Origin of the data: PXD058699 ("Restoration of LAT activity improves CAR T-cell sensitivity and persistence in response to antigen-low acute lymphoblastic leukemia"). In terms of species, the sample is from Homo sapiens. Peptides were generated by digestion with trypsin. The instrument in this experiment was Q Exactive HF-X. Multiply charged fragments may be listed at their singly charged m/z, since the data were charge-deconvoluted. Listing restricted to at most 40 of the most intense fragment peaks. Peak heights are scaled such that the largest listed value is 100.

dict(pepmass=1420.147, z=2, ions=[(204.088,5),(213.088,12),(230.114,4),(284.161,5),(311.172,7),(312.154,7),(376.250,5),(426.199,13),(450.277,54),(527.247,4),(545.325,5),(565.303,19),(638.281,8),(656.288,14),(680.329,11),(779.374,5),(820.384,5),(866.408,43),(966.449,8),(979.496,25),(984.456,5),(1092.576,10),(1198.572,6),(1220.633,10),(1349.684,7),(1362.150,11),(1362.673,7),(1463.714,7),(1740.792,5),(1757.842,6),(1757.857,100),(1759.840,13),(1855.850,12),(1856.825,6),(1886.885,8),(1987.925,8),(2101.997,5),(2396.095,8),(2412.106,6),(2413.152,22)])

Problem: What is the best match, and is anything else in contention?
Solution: QTVPDVNTEPS(ph)QNEQIIWDDPTAR(+6), 0.99

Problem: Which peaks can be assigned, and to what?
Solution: {"1757.857": "y15-H3PO4", "450.277": "y4", "866.408": "y7", "979.496": "y8", "2413.152": "y21-H3PO4", "565.303": "y5", "656.288": "int. PDVNTE", "426.199": "int. PDVN", "213.088": "b2-NH3", "680.329": "y6", "1092.576": "y9", "1220.633": "y10", "1987.925": "y17-H3PO4", "966.449": "b9-H2O", "1886.885": "y16-H3PO4", "1463.714": "y12", "312.154": "b3-NH3", "1349.684": "y11", "311.172": "b3-H2O", "984.456": "b9", "2101.997": "y18-H3PO4", "527.247": "int. PDVNT", "230.114": "b2"}

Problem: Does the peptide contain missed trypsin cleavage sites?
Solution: Count: 0.

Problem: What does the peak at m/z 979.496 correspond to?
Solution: At m/z 979.496: y8, corresponding to the last 8 residues (IWDDPTAR), charge 1+.

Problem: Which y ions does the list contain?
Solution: y4, y5, y6, y7, y8, y9, y10, y11 and y12.

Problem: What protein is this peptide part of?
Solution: DNA topoisomerase 2-binding protein 1 (TOPBP1, Q92547), residues 1128 to 1151.